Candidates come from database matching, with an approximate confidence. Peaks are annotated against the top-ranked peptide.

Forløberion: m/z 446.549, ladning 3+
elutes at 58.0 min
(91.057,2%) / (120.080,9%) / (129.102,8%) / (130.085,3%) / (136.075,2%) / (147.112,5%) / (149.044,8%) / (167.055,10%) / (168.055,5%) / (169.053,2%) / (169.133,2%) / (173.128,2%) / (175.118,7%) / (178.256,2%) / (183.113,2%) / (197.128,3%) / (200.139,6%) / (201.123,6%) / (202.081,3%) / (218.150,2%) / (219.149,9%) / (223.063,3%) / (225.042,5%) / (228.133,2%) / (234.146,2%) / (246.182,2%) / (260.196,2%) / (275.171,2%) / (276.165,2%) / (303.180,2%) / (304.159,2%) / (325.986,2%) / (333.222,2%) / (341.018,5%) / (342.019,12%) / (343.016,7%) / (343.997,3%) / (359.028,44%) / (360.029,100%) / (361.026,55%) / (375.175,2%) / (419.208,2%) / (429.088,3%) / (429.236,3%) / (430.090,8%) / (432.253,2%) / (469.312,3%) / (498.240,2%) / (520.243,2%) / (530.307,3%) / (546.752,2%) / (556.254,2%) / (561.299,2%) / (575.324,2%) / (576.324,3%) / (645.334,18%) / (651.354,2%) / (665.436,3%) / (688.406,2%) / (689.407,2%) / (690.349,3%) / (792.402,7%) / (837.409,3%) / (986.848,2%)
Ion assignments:
120.080	imm(F)
175.118	y1
200.139	a2
228.133	b2
304.159	y2
419.208	y6 2+
432.253	y3
498.240	y8 2+
546.752	y9-H2O 2+
561.299	y4
690.349	y5
837.409	y6
Interpretation: NIDGTFEEKER, very likely, 90%
Mods: none
Molecular formula: C56H88N16O22
Calculated mass: 1336.6259 Da
Explained intensity: 10%
Neutral mass: 1336.625 Da
Order taken from the database: N1-I2, G4-T5

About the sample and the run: For digestion, trypsin was used. Which fragmentation method? HCD.